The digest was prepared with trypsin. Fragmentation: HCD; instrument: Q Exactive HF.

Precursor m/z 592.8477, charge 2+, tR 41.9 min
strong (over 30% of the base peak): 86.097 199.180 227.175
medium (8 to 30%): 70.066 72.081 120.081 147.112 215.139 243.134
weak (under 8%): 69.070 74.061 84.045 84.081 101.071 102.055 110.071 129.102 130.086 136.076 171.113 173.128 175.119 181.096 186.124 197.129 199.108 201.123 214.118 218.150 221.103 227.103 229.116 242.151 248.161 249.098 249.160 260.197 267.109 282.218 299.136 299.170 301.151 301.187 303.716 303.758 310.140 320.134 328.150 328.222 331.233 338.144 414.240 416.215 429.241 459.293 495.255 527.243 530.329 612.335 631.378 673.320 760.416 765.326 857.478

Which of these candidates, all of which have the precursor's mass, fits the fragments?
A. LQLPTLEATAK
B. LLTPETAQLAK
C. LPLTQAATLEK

Option: B; peptide: LLTPETAQLAK.

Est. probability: 99%
Fragment ions: 147.112: y1 +K, 218.150: y2 +A, 331.233: y3 +L, 459.293: y4 +Q, 530.329: y5 +A, 631.378: y6 +T, 760.416: y7 +E, 857.478: y8 +P, 429.241: y8^2, 227.175: b2 +LL, 328.222: b3 +T, 129.102: y1-H2O, 130.086: y1-NH3, 201.123: y2-NH3, 199.180: a2, 171.113: int. TP-CO, 181.096: int. TP-H2O, 197.129: int. LT-H2O, 199.108: int. TP, 215.139: int. LT, 227.103: int. PE, 242.151: int. QL, 301.151: int. TAQ, 310.140: int. TPE-H2O, 328.150: int. TPE, 527.243: int. PETAQ, 70.066: Imm-P, 74.061: Imm-T, 84.045: Imm-E-H2O, 84.081: Imm-K-NH3, 86.097: Imm-L/I, 101.071: Imm-Q, 102.055: Imm-E